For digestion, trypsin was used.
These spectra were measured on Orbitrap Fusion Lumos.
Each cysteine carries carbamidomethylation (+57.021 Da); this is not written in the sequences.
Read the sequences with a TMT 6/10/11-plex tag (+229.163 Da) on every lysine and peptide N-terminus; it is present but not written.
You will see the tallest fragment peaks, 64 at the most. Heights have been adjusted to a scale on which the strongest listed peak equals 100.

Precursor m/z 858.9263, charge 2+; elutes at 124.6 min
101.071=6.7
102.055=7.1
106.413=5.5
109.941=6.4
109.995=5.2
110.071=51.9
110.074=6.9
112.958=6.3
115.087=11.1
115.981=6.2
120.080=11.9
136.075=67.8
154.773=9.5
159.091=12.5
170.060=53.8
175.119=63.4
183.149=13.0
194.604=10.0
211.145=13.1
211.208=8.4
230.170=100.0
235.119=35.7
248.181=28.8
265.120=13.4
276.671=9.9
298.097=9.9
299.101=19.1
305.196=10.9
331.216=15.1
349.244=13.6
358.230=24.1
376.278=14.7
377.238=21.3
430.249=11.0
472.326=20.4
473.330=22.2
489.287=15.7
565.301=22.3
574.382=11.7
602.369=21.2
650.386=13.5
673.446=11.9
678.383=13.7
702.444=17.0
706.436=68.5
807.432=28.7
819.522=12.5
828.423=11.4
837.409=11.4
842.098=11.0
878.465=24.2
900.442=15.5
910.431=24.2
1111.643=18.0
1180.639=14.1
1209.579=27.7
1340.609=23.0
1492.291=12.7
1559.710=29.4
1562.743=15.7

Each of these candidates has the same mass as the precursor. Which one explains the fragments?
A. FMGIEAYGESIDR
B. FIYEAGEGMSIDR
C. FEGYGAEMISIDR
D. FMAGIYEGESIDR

A - FMGIEAYGESIDR.

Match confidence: very strong
Explained peaks: immonium E = 102.055 | immonium F = 120.080 | immonium Y = 136.075 | y1 = 175.119 | tag ion = 230.170 | a1 = 349.244 | b1 = 377.238 | b3 = 565.301 | a4 = 650.386 | b4 = 678.383 | b5 = 807.432 | b6 = 878.465 | y8 = 910.431 | y11 = 1209.579 | y12 = 1340.609
Further peaks fit a co-eluting peptide: TTGIVM[Oxidation]DSGDGVTHTVPIYEGYALPHAILR, charge 4, m/z 857.95; its peaks: y4 = 472.326 | b3 = 489.287 | b4 = 602.369 | y6 = 706.436 | y7 = 819.522